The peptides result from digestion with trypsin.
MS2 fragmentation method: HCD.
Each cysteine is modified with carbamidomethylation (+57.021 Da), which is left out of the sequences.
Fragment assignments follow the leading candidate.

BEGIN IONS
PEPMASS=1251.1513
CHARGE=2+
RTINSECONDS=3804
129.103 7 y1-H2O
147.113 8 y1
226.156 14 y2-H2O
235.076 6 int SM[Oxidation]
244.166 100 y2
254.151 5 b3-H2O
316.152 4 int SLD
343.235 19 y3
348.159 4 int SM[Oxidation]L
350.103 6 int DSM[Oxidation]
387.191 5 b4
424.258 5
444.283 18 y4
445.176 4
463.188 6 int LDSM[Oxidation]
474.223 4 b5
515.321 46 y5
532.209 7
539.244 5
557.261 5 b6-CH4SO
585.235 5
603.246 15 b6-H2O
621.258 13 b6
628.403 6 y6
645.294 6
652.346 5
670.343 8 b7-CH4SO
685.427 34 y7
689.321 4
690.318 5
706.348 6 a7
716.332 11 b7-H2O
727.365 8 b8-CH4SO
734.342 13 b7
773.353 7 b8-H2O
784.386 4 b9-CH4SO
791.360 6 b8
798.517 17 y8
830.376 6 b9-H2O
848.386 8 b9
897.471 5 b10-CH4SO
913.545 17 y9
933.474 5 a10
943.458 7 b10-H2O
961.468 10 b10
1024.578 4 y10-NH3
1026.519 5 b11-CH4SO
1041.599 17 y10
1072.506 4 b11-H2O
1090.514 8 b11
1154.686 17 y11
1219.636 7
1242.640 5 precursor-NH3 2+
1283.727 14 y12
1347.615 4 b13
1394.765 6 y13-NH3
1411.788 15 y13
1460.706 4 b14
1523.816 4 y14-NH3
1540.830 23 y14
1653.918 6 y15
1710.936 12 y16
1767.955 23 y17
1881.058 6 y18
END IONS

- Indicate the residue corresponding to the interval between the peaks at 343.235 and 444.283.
  The gap equals 101.048 and corresponds to threonine (T), which has a residue mass of 101.048.

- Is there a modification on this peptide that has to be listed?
  Yes, it is modified: oxidation on M6.

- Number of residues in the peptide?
  Its length is 24 residues.

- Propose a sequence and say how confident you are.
  ASLDSM[Oxidation]LGGLEQELQDLGIATVPK
ID confidence: very strong, 99%

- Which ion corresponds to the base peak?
  The peak at m/z 244.166 is y2: the last 2 residues (PK), charge 1+.

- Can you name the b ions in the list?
  b4, b5, b6, b7, b8, b9, b10, b11, b13 and b14.